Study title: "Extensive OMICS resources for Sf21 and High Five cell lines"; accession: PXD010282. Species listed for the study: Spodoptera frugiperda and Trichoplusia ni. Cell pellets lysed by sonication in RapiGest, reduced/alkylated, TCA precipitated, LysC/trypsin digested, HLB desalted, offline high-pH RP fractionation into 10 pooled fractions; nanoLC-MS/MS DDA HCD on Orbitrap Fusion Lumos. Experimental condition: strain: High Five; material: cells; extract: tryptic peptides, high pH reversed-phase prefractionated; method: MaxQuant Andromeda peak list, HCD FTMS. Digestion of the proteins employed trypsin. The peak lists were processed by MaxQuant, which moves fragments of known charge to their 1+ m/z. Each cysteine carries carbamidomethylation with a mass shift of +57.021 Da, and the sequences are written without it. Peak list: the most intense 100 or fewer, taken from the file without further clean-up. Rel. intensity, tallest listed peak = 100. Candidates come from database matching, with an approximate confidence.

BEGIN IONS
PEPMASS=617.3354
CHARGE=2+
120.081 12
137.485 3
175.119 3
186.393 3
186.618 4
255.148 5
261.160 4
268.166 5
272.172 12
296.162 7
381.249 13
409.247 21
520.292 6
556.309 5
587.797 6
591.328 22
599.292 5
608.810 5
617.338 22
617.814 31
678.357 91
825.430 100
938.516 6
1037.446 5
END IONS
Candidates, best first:
* [-17.0265]-QALLFSATFPR (almost certain, 99%)
PTMs: cyclisation to pyroglutamate on the N-terminus
Mass error: +0.7 ppm
Bond coverage: 7 of 10
Stretches of unproven order: Q1-L3, T8-F9
Assigned peaks:
120.081 immonium F
175.119 y1
255.148 y2-17
261.160 internal LF
268.166 a3
272.172 y2
296.162 b3
381.249 a4
409.247 b4
520.292 y4
556.309 b5
591.328 y5
617.338 prec^2
678.357 y6
825.430 y7
938.516 y8